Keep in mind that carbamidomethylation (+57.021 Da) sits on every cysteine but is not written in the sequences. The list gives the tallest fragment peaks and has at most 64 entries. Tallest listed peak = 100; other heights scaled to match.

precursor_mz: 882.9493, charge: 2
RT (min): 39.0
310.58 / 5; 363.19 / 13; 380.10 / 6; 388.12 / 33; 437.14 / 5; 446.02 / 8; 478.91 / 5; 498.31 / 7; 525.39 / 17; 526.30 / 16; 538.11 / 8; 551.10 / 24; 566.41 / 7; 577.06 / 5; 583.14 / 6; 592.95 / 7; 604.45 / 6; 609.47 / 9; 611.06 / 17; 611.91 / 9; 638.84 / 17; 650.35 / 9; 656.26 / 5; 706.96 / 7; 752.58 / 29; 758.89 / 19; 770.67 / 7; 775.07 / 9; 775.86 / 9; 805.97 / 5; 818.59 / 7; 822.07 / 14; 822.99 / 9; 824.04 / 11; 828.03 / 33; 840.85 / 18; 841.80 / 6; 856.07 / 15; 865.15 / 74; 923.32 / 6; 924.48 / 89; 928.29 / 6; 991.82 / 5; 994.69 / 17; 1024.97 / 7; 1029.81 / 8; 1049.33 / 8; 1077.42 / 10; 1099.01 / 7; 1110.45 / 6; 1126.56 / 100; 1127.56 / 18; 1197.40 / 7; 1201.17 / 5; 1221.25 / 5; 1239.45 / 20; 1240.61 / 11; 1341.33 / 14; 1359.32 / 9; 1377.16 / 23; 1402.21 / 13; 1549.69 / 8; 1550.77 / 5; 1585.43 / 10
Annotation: y4 (388.12) | y5 (551.10) | y8 (924.48) | y10 (1126.56) | y11 (1239.45) | y13 (1549.69) | y13^2 (775.86) | b3 (363.19) | b10-NH3 (1197.40) | a4 (498.31) | y10 M+1 (1127.56) | y11 M+1 (1240.61) | y13 M+1 (1550.77)
Shortlist: {"NTFYITTPIYYPSGK": "99%"}
Modified residues: none
Precursor mass error: +4.0 ppm
Share of listed intensity explained: 37%
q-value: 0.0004
Source protein: Methionine--tRNA ligase (metG, A0A2T5IPC9)
Species: Trichococcus patagoniensis
Precursor neutral mass: 1763.884 Da
Order taken from the database: N1-T2, P8-Y10, P12-K15

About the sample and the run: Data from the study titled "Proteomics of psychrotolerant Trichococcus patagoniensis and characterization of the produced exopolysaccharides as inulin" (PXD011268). Organism: Trichococcus patagoniensis. Sample conditions: strain: DSM 18806T; material: cells; treatment: growth at 30 °C; extract: French press lysate, in-gel tryptic digest; fraction: gel slice a. The proteins were cleaved with trypsin. Fragmentation: CID; instrument: LTQ Orbitrap. Fragments were measured at unit resolution, so match them within 0.5 m/z.